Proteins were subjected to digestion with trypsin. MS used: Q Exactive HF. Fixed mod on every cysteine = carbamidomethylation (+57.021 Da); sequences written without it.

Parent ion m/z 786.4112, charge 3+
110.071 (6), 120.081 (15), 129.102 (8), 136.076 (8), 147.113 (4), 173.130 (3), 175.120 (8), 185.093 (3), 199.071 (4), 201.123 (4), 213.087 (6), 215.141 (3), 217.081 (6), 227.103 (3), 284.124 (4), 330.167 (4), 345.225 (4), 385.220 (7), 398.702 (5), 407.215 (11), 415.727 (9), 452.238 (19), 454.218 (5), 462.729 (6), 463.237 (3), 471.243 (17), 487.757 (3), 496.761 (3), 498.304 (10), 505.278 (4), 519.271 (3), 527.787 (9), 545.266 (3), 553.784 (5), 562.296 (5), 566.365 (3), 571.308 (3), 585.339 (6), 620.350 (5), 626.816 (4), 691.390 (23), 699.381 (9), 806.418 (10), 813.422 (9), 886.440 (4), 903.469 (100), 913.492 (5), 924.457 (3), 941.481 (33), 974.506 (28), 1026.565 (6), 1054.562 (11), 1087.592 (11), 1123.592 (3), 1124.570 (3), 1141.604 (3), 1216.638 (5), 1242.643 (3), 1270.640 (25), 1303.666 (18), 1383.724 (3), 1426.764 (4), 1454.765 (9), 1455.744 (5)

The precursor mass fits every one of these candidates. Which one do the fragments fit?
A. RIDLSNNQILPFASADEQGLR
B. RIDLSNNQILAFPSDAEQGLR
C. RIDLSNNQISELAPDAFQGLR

C, that is, RIDLSNNQISELAPDAFQGLR. In terms of matched b and y ions, the counts are 13 for A, 13 for B and 27 for C.

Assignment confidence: secure
Fragment annotation: Imm-F = 120.08; internal-LS-CO = 173.13; y1 = 175.12; internal-PD-CO = 185.09; internal-SE-H2O = 199.07; internal-LS = 201.12; internal-PD = 213.09; internal-SE = 217.08; internal-APD = 284.12; internal-ISE = 330.17; y3 = 345.23; b3 = 385.22; b7-NH3++ = 398.70; b7++ = 407.22; y8++ = 452.24; b8-NH3++ = 462.73; b8++ = 471.24; y9++ = 487.76; b4 = 498.30; b9-NH3++ = 519.27; b9++ = 527.79; b10-H2O++ = 562.30; b10++ = 571.31; b5 = 585.34; y5 = 620.35; b11-H2O++ = 626.82; y6 = 691.39; b6 = 699.38; y7 = 806.42; b7 = 813.42; y8-NH3 = 886.44; y8 = 903.47; a8 = 913.49; b8-NH3 = 924.46; b8 = 941.48; y9 = 974.51; a9 = 1026.57; b9 = 1054.56; y10 = 1087.59; b10-H2O = 1123.59; b10-NH3 = 1124.57; b10 = 1141.60; y11 = 1216.64; a11 = 1242.64; b11 = 1270.64; y12 = 1303.67; b12 = 1383.72; a13 = 1426.76; b13 = 1454.77